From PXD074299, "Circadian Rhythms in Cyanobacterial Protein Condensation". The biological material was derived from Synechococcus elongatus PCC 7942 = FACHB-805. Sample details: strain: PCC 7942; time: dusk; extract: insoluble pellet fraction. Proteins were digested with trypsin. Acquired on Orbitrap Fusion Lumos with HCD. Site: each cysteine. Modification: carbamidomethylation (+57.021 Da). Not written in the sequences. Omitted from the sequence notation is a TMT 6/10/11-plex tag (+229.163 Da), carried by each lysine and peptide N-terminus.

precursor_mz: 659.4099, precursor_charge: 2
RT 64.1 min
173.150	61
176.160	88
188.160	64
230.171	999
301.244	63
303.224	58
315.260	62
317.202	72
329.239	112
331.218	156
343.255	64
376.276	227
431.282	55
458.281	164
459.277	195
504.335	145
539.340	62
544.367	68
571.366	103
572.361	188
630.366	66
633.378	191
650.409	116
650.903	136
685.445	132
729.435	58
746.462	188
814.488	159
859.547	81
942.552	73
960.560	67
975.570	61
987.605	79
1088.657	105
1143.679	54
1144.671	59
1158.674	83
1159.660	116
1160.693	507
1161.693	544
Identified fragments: 376.276 (y1); 504.335 (y2); 633.378 (y3); 746.462 (y4); 859.547 (y5); 987.605 (y6); 331.218 (b1); 459.277 (b2); 572.361 (b3); 685.445 (b4); 814.488 (b5); 942.552 (b6); 729.435 (y4-NH3); 303.224 (a1); 431.282 (a2); 544.367 (a3); 650.409 (precursor-H2O^2); 650.903 (precursor-NH3^2); 230.171 (tag ion)
Suggested sequence: TQLLEQK, probability 0.99
Monoisotopic mass: 1316.8069 Da
Error: -1.3 ppm
Intensity explained: 56%
Cleavages seen: 6 of 6
Observed mass: 1316.805 Da
Residues whose order the peaks leave open: none